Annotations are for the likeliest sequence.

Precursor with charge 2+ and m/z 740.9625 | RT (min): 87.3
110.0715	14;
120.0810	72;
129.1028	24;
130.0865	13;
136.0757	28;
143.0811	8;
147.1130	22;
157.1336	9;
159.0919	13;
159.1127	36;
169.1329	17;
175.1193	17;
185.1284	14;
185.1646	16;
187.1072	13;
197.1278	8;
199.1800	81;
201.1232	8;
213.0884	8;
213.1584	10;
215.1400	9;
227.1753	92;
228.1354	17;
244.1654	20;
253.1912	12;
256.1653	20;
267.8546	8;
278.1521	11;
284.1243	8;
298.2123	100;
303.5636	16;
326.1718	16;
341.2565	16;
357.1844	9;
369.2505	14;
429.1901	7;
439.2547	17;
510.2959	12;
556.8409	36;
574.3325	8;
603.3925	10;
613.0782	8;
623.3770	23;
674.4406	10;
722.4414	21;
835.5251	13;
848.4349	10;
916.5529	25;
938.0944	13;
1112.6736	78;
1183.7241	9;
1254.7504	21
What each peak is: 129.1028 is y1-H2O, 130.0865 is y1-NH3, 143.0811 is int(AA), 147.1130 is y1, 157.1336 is int(LA-CO), 169.1329 is int(PV-CO), 185.1284 is int(LA), 185.1646 is int(LV-CO), 197.1278 is int(PV), 199.1800 is a2, 213.1584 is int(LV), 227.1753 is b2, 256.1653 is int(LAA), 278.1521 is y2, 298.2123 is b3, 326.1718 is int(PVE), 341.2565 is a4, 369.2505 is b4, 439.2547 is int(PVEL), 510.2959 is int(PVELA), 556.8409 is y10^2+, 603.3925 is y5, 623.3770 is int(PVELAL), 916.5529 is y8, 1112.6736 is y10, 1254.7504 is y12
Plausible peptides:
* ILAAPVELALVIMK - 99%
Modified residues: none; Molecular formula: C70H125N15O17S; Monoisotopic mass: 1479.9099 Da; Precursor error: +0.4 ppm; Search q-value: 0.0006; Protein's organism: Bos taurus; Observed mass: 1479.910 Da; Order not fixed by the main ion series: P5-V6, E7-A9, L10-I12

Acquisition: The sample was taken from Bos taurus. The enzyme used for digestion was trypsin. Instrument for these spectra: Q Exactive HF.